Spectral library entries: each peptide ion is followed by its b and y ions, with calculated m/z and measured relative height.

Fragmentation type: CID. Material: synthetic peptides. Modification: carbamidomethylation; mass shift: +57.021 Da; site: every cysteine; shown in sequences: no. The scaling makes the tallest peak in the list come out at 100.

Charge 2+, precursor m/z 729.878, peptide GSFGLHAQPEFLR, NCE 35
288.203	3	y2
292.129	1	b3
300.150	2	b6++
349.151	4	b4
395.216	2	y6++
435.271	17	y3
448.225	4	b9++
462.235	5	b5
499.264	41	y8++
555.806	10	y9++
564.314	6	y4
584.317	27	y10++
586.280	6	b11++
599.294	54	b6
657.851	17	y11++
661.367	100	y5
670.331	35	b7
701.367	49	y12++
789.425	38	y6
798.389	50	b8
860.462	79	y7
895.442	8	b9
997.521	61	y8
1024.485	9	b10
1167.627	5	y10
1171.553	5	b11
1284.637	19	b12

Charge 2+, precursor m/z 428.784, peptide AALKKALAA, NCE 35
143.081	12	b2
161.092	16	y2
237.158	1	y5++
256.166	7	b3
274.176	4	y3
292.200	2	b6++
301.205	2	y6++
345.213	2	y4
348.742	19	b7++
357.747	100	y7++
384.261	34	b4
393.266	94	y8++
473.308	27	y5
512.355	27	b5
583.393	12	b6
601.403	38	y6
696.477	36	b7
714.487	21	y7
767.514	3	b8
785.524	2	y8

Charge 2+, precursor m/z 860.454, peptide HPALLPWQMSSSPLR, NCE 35
288.203	21	y2
306.156	1	b3
385.256	3	y3
389.200	1	y7++
408.232	1	b7++
419.240	5	b4
453.229	1	y8++
472.261	4	b8++
472.288	4	y4
532.324	32	b5
546.269	2	y9++
559.320	3	y5
581.297	1	b10++
594.795	2	y10++
629.377	2	b6
646.352	7	y6
651.337	3	y11++
668.329	1	b12++
707.879	1	y12++
716.856	1	b13++
743.398	4	y13++
773.398	4	b14++
777.392	8	y7
791.924	69	y14++
815.456	5	b7
905.451	5	y8
943.515	2	b8
1074.555	9	b9
1091.530	3	y9
1161.587	1	b10
1188.583	100	y10
1248.619	3	b11
1301.667	19	y11
1335.651	1	b12
1414.751	28	y12
1432.704	1	b13
1485.788	69	y13
1545.788	3	b14
1582.841	3	y14

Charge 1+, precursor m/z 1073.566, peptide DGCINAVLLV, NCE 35
333.086	1	b3
344.254	1	y3
443.323	1	y4
446.170	1	b4
514.360	1	y5
560.213	1	b5
628.403	1	y6
631.250	4	b6
730.319	22	b7
741.487	1	y7
843.403	41	b8
901.518	1	y8
956.487	100	b9
958.539	1	y9

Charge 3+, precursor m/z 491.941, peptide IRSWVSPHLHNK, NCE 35
147.113	2	y1
179.116	1	b3++
199.611	1	y3++
256.153	1	y4++
261.156	18	y2
270.192	8	b2
272.156	2	b4++
321.690	5	b5++
324.682	20	y5++
357.224	6	b3
365.206	28	b6++
373.209	57	y6++
398.215	20	y3
413.732	5	b7++
416.725	12	y7++
466.259	3	y8++
482.262	67	b8++
511.299	32	y4
538.804	12	b9++
543.304	21	b4
559.299	1	y9++
602.815	9	y10++
607.333	72	b10++
642.372	49	b5
648.358	21	y5
664.355	100	b11++
680.865	2	y11++
729.404	65	b6
745.410	33	y6
826.457	4	b7
832.442	11	y7
931.511	1	y8
963.516	5	b8
1076.600	14	b9
1117.590	1	y9
1213.659	1	b10

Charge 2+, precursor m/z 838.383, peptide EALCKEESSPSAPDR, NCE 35
290.146	2	y2
314.171	3	b3
365.180	2	y7++
387.199	35	y3
458.236	9	y4
473.217	1	y9++
474.202	7	b4
474.211	7	b8++
545.268	6	y5
566.253	1	b10++
601.786	16	y11++
602.297	16	b5
642.321	100	y6
645.288	1	b12++
681.801	36	y12++
729.353	45	y7
731.339	17	b6
738.343	46	y13++
751.327	1	b14++
773.862	47	y14++
816.385	65	y8
860.382	17	b7
945.427	59	y9
947.414	13	b8
1034.446	19	b9
1074.470	91	y10
1131.499	3	b10
1202.565	36	y11
1218.531	4	b11
1289.568	18	b12
1362.595	12	y12
1386.621	1	b13
1475.679	2	y13
1501.647	17	b14
1546.717	1	y14

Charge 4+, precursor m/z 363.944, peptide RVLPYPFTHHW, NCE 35
160.410	2	y3+++
185.134	4	b3++
205.097	7	y1
233.660	26	b4++
240.111	2	y3++
243.115	1	y5+++
256.177	30	b2
275.466	10	y6+++
290.635	2	y4++
315.192	8	b5++
342.156	9	y2
362.171	1	y8+++
363.719	1	b6++
364.169	1	y5++
369.261	27	b3
371.206	1	b9+++
412.696	100	y6++
416.893	2	b10+++
432.889	1	y10+++
466.314	44	b4
479.215	2	y3
494.227	13	y7++
542.754	78	y8++
580.263	2	y4
599.296	1	y9++
629.377	4	b5
727.331	1	y5
824.384	1	y6

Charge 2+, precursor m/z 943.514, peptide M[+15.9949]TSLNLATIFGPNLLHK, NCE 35
284.172	3	y2
336.122	1	b3
397.256	4	y3
449.206	2	b4
463.266	1	y8++
510.340	3	y4
563.249	5	b5
570.332	1	y10++
624.383	2	y5
662.393	1	y12++
676.333	13	b6
719.414	1	y13++
721.436	17	y6
747.371	6	b7
775.956	4	y14++
778.457	60	y7
819.472	9	y15++
848.418	7	b8
869.996	3	y16++
870.461	10	b16++
925.525	100	y8
961.502	6	b9
1038.609	23	y9
1108.571	9	b10
1139.657	40	y10
1165.592	3	b11
1210.694	43	y11
1262.645	1	b12
1323.778	12	y12
1376.688	1	b13
1437.821	11	y13
1489.772	3	b14
1550.905	2	y14
1602.856	4	b15
1637.937	1	y15
1739.915	2	b16

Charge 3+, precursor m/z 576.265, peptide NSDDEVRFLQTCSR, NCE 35
175.119	2	y1
202.082	9	b2
211.594	1	y3++
262.118	3	y4++
262.151	3	y2
317.109	4	b3
326.148	3	y5++
382.690	1	y6++
408.678	1	b7++
422.182	4	y3
432.136	2	b4
456.224	2	y7++
482.212	3	b8++
523.229	16	y4
534.274	23	y8++
538.754	18	b9++
561.179	6	b5
583.809	20	y9++
602.783	4	b10++
648.330	15	y10++
651.288	29	y5
653.307	5	b11++
660.247	3	b6
705.843	33	y11++
733.322	1	b12++
763.357	100	y12++
764.372	16	y6
776.838	2	b13++
806.873	23	y13++
816.348	1	b7
911.440	2	y7
963.417	3	b8
1076.501	1	b9
1204.559	1	b10

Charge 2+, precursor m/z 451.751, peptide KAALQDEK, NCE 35
147.113	42	y1
192.634	1	b4++
200.139	92	b2
260.124	9	y4++
271.176	4	b3
276.155	2	y2
314.177	7	b6++
384.261	10	b4
387.703	18	y7++
391.182	9	y3
512.319	5	b5
519.241	5	y4
627.346	4	b6
703.362	100	y6
756.389	88	b7
774.399	61	y7

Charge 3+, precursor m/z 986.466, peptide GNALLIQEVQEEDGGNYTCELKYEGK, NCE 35
333.177	1	y3
356.193	6	b4
369.213	1	y6++
469.277	9	b5
496.240	5	y4
564.274	3	y9++
582.361	10	b6
624.335	5	y5
710.420	4	b7
731.338	2	y12++
737.419	4	y6
759.848	12	y13++
817.362	11	y14++
839.462	7	b8
881.883	10	y15++
938.531	15	b9
946.404	28	y16++
1010.434	10	y17++
1026.492	3	y8
1059.968	10	y18++
1066.589	4	b10
1124.489	28	y19++
1127.540	3	y9
1188.518	60	y20++
1195.632	3	b11
1231.579	1	b22++
1245.060	100	y21++
1313.110	2	b23++
1324.674	3	b12
1358.145	2	y23++
1377.632	4	b24++
1393.663	54	y24++
1404.646	1	y11
1439.701	1	b13
1450.685	1	y25++
1461.668	2	y12
1496.723	1	b14
1518.689	2	y13
1553.744	1	b15
1667.787	1	b16
1830.850	1	b17
1931.898	1	b18

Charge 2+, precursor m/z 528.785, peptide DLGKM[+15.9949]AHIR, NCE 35
175.119	5	y1
229.118	2	b2
281.139	1	b5++
286.140	1	b3
288.203	7	y2
322.171	1	y5++
385.187	1	b7++
386.218	8	y6++
414.235	3	b4
414.729	49	y7++
425.262	8	y3
441.729	1	b8++
471.271	100	y8++
561.270	2	b5
632.307	3	b6
643.334	26	y5
769.366	3	b7
771.429	3	y6
828.451	10	y7
882.450	7	b8
941.535	1	y8

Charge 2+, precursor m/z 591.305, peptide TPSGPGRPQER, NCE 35
175.119	28	y1
199.108	6	b2
286.140	2	b3
304.162	7	y2
343.161	5	b4
343.191	5	y5++
371.701	1	y6++
420.228	20	y7++
432.220	5	y3
439.728	3	b9++
440.214	16	b5
448.738	41	y8++
492.254	55	y9++
504.249	8	b10++
529.273	100	y4
540.781	35	y10++
653.337	32	b7
750.389	1	b8
839.448	2	y7
878.448	8	b9
983.502	3	y9
1007.490	62	b10
1080.554	1	y10